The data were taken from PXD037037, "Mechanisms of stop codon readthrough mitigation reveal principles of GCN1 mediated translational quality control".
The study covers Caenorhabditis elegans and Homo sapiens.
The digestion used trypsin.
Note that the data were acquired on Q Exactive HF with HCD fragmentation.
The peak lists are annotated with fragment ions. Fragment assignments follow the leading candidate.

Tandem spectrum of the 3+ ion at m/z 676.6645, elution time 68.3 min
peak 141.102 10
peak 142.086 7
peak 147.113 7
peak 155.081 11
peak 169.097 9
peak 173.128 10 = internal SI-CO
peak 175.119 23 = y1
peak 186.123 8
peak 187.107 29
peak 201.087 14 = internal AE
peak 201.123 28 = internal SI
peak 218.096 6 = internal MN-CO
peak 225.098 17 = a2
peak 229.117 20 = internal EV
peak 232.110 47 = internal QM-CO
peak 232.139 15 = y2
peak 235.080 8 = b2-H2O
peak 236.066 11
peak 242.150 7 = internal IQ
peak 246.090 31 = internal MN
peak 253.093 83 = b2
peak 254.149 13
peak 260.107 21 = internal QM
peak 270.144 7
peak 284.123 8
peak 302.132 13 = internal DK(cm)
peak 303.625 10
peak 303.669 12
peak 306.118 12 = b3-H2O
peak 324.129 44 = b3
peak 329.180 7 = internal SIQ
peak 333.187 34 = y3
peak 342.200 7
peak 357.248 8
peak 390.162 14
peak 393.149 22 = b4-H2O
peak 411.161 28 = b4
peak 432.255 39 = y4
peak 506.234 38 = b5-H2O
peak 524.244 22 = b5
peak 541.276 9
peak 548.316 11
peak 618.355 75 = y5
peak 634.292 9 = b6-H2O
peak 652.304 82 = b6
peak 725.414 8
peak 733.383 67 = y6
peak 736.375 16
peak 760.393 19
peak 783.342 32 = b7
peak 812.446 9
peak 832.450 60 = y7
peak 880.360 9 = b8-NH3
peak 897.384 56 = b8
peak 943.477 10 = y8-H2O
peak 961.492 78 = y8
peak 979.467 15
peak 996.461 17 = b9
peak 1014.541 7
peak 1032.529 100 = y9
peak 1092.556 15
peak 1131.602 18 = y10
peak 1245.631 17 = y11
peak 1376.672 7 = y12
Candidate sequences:
1. DHASIQMNVAEVDK(cm)VTGR [leaning, 75%]